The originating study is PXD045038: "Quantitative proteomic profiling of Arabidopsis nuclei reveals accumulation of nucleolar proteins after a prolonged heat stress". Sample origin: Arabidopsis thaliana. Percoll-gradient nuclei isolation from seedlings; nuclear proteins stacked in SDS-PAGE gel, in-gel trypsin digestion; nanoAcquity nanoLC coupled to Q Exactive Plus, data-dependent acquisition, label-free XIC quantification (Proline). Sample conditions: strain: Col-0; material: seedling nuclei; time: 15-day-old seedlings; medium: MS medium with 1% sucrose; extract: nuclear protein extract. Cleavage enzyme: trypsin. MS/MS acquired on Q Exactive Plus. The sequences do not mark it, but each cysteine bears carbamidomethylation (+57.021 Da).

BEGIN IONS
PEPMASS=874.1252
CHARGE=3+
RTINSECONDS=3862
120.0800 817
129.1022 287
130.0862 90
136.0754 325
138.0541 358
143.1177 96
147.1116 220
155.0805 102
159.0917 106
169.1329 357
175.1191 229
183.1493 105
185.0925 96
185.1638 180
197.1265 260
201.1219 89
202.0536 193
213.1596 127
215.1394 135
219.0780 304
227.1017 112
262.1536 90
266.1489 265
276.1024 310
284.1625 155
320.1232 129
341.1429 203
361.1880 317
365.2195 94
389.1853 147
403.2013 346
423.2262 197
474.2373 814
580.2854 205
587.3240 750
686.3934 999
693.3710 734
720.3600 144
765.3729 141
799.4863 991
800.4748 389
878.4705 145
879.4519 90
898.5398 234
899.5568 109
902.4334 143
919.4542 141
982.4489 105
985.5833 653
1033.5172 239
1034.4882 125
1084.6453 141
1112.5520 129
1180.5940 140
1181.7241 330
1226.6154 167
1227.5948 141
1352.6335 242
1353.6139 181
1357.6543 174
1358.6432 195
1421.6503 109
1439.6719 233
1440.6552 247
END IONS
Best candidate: FRFELPENFGDSPVSVIVLANNR (0.99)
Modifications: none
Explained intensity: 61%
Neutral mass: 2619.354 Da
Order not fixed by the main ion series: F1-E4, P6-E7, G10-D11
Fragment ions: 175.1191 y1, 403.2013 y3, 474.2373 y4, 587.3240 y5, 686.3934 y6, 799.4863 y7, 898.5398 y8, 985.5833 y9, 1084.6453 y10, 580.2854 b4, 693.3710 b5, 919.4542 b7, 1033.5172 b8, 1180.5940 b9, 1352.6335 b11, 1439.6719 b12, 902.4334 b7-NH3, 1421.6503 b12-H2O, 169.1329 internal PV-CO, 185.0925 internal SP, 185.1638 internal VI-CO, 197.1265 internal PV, 213.1596 internal VI, 227.1017 internal PE, 266.1489 internal SPV-H2O, 284.1625 internal SPV, 320.1232 internal FGD, 341.1429 internal PEN, 120.0800 imm(F)